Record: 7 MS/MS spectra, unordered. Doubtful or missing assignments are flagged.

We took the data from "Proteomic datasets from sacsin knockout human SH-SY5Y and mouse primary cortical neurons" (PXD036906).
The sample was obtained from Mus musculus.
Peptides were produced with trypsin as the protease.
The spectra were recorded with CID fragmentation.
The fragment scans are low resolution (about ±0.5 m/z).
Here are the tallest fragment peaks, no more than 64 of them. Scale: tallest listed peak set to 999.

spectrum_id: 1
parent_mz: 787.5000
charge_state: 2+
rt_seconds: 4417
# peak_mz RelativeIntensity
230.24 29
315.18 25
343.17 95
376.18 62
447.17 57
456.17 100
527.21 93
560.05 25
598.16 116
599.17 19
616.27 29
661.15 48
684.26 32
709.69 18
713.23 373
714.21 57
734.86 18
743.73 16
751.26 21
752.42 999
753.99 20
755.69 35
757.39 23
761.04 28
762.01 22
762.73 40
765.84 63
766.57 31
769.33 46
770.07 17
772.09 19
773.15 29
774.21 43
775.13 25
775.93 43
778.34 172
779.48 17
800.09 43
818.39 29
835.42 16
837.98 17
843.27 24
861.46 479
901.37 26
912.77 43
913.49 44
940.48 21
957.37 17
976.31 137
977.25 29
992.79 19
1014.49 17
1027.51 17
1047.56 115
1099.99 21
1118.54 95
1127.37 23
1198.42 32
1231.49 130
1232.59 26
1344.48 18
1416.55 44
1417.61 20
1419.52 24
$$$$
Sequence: (+229.16)-IIAAN(+0.98)SITLAK(+229.16) - 99%
Mods: a TMT 6/10/11-plex tag on the N-terminus, deamidation on N5 and a TMT 6/10/11-plex tag on K11; Chemical formula: C66[13C]8H130N14[15N]2O20; Intensity explained: 55%; Source protein: Inositol monophosphatase 1 (Impa1, O55023); Position in protein: 250-260; Precursor neutral mass: 1572.985 Da
Peaks accounted for: 861.46 y6, 713.23 b5, 778.34 parent-H2O^2+, 976.31 y7, 1231.49 y10, 598.16 b4, 1047.56 y8, 456.17 b2, 1118.54 y9, 343.17 b1, 527.21 b3, 376.18 y1, 714.21 b5 M+1, 447.17 y2, 661.15 y4, 913.49 b7, 1198.42 b10, 977.25 y7 M+1, 616.27 y10^2+, 1232.59 y10 M+1, 315.18 a1, 843.27 y6-H2O, 757.39 y5-NH3, 1127.37 b9, 599.17 b4 M+1, 1014.49 b8

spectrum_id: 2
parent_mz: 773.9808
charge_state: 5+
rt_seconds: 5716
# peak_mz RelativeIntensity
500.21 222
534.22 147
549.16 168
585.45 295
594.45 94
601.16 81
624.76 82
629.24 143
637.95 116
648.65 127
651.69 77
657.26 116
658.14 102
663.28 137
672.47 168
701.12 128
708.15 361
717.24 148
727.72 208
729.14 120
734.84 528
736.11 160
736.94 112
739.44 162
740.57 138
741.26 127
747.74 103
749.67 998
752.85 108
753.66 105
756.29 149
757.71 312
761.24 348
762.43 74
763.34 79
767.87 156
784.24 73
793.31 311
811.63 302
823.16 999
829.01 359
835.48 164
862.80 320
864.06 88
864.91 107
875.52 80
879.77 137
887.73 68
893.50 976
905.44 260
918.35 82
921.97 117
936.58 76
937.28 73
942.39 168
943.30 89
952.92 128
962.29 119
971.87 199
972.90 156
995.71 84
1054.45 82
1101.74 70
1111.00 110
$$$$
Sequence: (+229.16)-AYITC(+57.02)DSFSSATESTAANIFPVLEDHTSENK(+229.16) isolated at M+2 - 98%
Mods: a TMT 6/10/11-plex tag on the N-terminus, carbamidomethylation on C5 and a TMT 6/10/11-plex tag on K31; Chemical formula: C162[13C]8H261N39[15N]2O59S; Intensity explained: 32%; Source protein: Reticulon-4 (Rtn4, Q99P72); Position in protein: 440-470; Precursor neutral mass: 3864.868 Da (M+2 peak)
Peaks accounted for: 823.16 y12^2+, 749.67 y11^2+, 893.50 y23^3+, 734.84 y18^3+, 811.63 y20^3+, 875.52 b14^2+, 651.69 y9^2+

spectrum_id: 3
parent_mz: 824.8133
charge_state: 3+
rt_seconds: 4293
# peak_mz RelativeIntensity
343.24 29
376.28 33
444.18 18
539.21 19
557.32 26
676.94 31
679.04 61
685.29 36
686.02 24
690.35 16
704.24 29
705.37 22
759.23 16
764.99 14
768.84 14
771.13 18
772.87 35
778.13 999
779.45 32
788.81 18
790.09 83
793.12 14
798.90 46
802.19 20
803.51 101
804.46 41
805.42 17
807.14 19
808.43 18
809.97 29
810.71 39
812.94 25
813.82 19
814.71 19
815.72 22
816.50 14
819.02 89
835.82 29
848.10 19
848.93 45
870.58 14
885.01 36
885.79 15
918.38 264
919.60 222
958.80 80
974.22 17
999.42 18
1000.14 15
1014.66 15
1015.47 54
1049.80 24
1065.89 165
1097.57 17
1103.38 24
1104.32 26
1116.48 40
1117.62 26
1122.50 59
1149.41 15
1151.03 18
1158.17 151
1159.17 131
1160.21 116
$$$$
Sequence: (+229.16)-LTLFVN(+0.98)GQPRPLESSQVK(+229.16) - 99%
Mods: a TMT 6/10/11-plex tag on the N-terminus, deamidation on N6 and a TMT 6/10/11-plex tag on K18; Chemical formula: C106[13C]8H188N26[15N]2O32; Intensity explained: 55%; Source protein: TFG protein (Tfg, Q9Z1A1); Position in protein: 86-103; Precursor neutral mass: 2471.418 Da
Peaks accounted for: 778.13 y12^2+, 918.38 b6, 1065.89 y17^2+, 803.51 b5, 819.02 parent-H2O^3+, 958.80 y15^2+, 679.04 b10^2+, 804.46 b5 M+1, 1116.48 y8, 885.01 y14^2+, 685.29 y10^2+, 376.28 y1, 343.24 b1, 704.24 b4, 557.32 b3, 1117.62 y8 M+1, 1103.38 b8

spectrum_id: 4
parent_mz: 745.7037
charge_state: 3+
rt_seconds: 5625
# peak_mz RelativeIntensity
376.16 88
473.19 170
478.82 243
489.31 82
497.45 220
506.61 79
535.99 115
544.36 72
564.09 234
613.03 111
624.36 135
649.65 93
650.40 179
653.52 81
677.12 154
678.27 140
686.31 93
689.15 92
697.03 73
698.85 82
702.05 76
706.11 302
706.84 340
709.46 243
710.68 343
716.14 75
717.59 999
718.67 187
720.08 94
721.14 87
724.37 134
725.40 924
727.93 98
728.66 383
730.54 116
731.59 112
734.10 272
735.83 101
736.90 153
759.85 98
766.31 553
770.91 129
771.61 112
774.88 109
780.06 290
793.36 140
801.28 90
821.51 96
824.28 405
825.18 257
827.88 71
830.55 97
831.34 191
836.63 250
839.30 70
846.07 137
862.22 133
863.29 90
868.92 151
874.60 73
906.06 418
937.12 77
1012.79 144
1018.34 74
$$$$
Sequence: (+229.16)-YIGFETAN(+0.98)GDIFIC(+57.02)TQR - 70%
Precursor neutral mass: 2234.089 Da
Peaks accounted for: 824.28 y6, 706.84 b11^2+, 780.06 b12^2+, 825.18 y6 M+1, 836.63 b13^2+ or y14^2+, 564.09 y4, 677.12 y5, 613.03 y10^2+, 649.65 b10^2+, 698.85 y12^2+, 937.12 y7, 839.30 b5

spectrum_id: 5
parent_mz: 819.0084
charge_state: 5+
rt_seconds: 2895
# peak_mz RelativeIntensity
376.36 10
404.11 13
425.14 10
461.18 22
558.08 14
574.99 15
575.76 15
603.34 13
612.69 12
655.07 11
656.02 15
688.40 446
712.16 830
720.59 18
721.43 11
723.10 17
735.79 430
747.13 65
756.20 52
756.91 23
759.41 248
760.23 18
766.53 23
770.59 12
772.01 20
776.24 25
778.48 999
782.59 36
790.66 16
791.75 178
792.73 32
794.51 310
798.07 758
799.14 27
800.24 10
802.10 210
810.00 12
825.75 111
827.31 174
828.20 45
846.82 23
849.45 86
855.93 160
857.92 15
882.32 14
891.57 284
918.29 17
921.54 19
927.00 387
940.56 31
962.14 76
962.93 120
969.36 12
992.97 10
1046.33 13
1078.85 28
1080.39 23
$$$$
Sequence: (+229.16)-SSGPPPPSGSSGSEAAAGAAAPASQH(+57.02)PATGTGAVQTEAMK(+229.16) - 20%; (+229.16)-SSGPPPPSGSSGSEAAAGAAAPASQHPATGTGAVQTEAM(+57.02)K(+229.16) - 10%
Localization is not certain.
Precursor neutral mass: 4090.006 Da
Peaks accounted for (first sequence): 712.16 y12^2+, 927.00 b20^2+, 794.51 y22^3+, 891.57 b19^2+, 827.31 b17^2+, 855.93 b18^2+, 962.93 b21^2+, 849.45 b7, 1080.39 b10, 461.18 b3

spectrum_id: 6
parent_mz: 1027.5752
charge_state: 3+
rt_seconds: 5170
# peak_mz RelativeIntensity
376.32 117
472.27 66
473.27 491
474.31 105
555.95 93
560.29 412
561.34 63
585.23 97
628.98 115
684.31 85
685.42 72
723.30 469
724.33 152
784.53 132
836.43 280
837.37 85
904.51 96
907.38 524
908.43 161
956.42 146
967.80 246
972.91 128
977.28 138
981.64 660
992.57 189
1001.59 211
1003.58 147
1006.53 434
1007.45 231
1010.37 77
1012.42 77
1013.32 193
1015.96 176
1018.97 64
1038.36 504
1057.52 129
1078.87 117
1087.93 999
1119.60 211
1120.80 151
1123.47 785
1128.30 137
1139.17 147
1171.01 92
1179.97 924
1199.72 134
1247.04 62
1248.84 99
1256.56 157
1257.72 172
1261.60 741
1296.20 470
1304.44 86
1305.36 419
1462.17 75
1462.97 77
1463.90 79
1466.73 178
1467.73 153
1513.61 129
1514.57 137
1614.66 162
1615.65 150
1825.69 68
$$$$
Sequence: no confident match
Precursor neutral mass: 3079.704 Da

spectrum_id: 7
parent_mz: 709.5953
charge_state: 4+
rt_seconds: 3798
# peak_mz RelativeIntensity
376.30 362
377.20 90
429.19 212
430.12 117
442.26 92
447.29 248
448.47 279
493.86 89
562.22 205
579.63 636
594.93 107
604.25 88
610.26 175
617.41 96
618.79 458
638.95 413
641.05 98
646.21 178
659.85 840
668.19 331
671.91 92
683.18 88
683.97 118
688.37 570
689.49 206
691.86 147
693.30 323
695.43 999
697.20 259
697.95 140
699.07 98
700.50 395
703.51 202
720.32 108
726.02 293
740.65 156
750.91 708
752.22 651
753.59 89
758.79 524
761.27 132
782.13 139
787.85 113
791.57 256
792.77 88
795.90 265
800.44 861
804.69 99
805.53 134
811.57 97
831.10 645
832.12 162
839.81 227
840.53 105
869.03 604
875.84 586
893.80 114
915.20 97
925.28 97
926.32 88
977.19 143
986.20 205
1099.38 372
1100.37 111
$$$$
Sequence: (+229.16)-SC(+57.02)C(+57.02)DYALHVDITH(+57.02)WNDSVK(+229.16) - 70%
Precursor neutral mass: 2834.352 Da
Peaks accounted for: 695.43 y15^3+, 800.44 y11^2+, 750.91 y10^2+, 752.22 b4, 579.63 y12^3+, 869.03 y12^2+, 758.79 b16^3+, 618.79 b8^2+, 1099.38 b7, 376.30 y1, 668.19 b9^2+, 693.30 y9^2+, 726.02 b10^2+, 791.57 y5 or y11-H2O^2+, 562.22 y3, 986.20 b6, 915.20 b5, 377.20 y1 M+1